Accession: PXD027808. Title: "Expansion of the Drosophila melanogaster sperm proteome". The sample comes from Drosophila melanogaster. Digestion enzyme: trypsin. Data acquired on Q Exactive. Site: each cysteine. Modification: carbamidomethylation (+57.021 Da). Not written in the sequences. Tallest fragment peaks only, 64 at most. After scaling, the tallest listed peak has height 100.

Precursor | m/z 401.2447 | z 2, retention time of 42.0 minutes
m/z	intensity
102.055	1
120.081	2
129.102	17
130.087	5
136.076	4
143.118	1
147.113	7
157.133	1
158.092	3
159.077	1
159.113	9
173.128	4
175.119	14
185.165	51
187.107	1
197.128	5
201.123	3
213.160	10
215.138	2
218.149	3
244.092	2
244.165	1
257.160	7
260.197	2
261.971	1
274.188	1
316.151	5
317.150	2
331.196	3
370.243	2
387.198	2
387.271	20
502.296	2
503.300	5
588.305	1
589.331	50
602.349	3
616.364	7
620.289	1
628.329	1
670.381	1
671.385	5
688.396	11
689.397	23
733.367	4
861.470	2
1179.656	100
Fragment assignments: y1 175.119, y2 274.188, y3 387.271, y4 502.296, y5 589.331, y6 688.396, b2 213.160, y1-NH3 158.092, y2-NH3 257.160, y3-NH3 370.243, a2 185.165, internal VS-CO 159.113, internal VS 187.107, internal SDI 316.151
Proposed peptide: IVSDIVR (99%)
Modified residues: none; Calculated mass: 800.4756 Da; Matched intensity: 45%; Organism: Drosophila melanogaster; Precursor neutral mass: 800.475 Da